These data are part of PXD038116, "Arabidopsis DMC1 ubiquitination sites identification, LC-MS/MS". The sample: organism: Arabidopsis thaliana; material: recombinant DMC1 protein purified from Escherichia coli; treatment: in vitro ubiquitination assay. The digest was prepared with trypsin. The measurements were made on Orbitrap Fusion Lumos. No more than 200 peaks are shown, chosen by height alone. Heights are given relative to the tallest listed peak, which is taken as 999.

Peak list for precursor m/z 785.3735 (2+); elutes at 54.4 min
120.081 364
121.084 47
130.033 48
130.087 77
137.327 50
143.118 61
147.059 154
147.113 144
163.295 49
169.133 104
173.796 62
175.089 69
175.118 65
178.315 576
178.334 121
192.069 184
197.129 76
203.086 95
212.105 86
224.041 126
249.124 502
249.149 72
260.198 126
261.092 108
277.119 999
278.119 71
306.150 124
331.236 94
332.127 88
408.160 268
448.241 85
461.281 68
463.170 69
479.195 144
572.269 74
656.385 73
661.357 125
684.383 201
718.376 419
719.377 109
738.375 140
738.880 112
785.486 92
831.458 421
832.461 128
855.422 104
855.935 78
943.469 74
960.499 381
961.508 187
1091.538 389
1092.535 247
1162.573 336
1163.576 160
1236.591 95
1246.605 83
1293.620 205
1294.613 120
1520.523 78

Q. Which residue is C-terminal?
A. K, lysine.

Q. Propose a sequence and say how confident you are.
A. FEMAMELGNSEAIK
Chance of being right: 0.99

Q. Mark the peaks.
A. 277.119 b2, 249.124 a2, 831.458 y8, 718.376 y7, 1091.538 y10, 960.499 y9, 120.081 immonium F, 1162.573 y11, 408.160 b3, 1092.535 y10 M+1, 1293.620 y12, 961.508 y9 M+1, 1163.576 y11 M+1, 147.113 y1, 479.195 b4, 832.461 y8 M+1, 260.198 y2, 661.357 y6, 1294.613 y12 M+1, 719.377 y7 M+1, 261.092 int EM, 203.086 int MA, 331.236 y3, 332.127 int EMA, 130.087 y1-17, 943.469 y9-17, 278.119 b2 M+1, 175.089 int MA-28, 463.170 int EMAM, 121.084 immonium F M+1

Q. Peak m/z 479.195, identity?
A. The identity of the m/z 479.195 peak is b4: the first 4 residues (FEMA), charge 1+.

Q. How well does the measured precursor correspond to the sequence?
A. m/z calculated: 785.3680. Resulting error: +7.0 ppm.

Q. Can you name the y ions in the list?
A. y1, y2, y3, y6, y7, y8, y9, y10, y11 and y12.